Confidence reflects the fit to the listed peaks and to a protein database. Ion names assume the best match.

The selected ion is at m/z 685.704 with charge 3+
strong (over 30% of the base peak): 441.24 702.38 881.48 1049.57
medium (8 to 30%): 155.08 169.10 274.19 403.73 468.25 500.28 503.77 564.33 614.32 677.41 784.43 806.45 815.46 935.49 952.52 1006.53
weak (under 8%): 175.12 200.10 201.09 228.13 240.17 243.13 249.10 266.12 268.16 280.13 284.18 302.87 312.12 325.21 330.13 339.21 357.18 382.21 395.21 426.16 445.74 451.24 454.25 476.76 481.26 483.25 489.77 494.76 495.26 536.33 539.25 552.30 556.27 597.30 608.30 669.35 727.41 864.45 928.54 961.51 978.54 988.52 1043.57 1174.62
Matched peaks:
y1 +R	175.12
y2 +V	274.19
y4 +PE	500.28
y5 +N	614.32
y6 +I	727.41
y7 +G	784.43
y8 +P	881.48
y8^2+	441.24
y9 +A	952.52
y9^2+	476.76
y10 +P	1049.57
b2 +HQ	266.12
b3 +K[Carbamidomethyl]	451.24
b4 +I	564.33
b5 +I	677.41
b5^2+	339.21
b6 +E	806.45
b6^2+	403.73
b7 +E	935.49
b7^2+	468.25
b8 +A	1006.53
b8^2+	503.77
b9^2+ +P	552.30
b10 +A	1174.62
y4-NH3	483.25
y5-NH3	597.30
y8-NH3	864.45
b2-NH3	249.10
b6-NH3^2+	395.21
b8-H2O	988.52
b8-H2O^2+	494.76
b8-NH3^2+	495.26
a4	536.33
a8	978.54
int. PG	155.08
int. AP	169.10
int. EA	201.09
int. IN	228.13
int. IE	243.13
int. PGI	268.16
int. EEA-H2O	312.12
int. EEA	330.13
int. PGIN	382.21
int. PGINPE	608.30
Peptide matches:
- HQK[Carbamidomethyl]IIEEAPAPGINPEVR, probability 90%
Elemental formula: C90H147N27O28; Calculated monoisotopic mass: 2054.0909 Da; Explained intensity: 82%; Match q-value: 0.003; Protein match: Methylcrotonoyl-CoA carboxylase subunit alpha, mitochondrial (Mccc1, Q99MR8); Organism: Mus musculus; Observed mass: 2054.090 Da

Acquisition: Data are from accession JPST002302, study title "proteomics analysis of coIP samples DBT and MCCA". Organism of origin: Mus musculus. Experimental condition: treatment: anti-MCCA antibody pull-down. The proteins had been digested by trypsin. The measurements used Q Exactive as the mass spectrometer and HCD for fragmentation.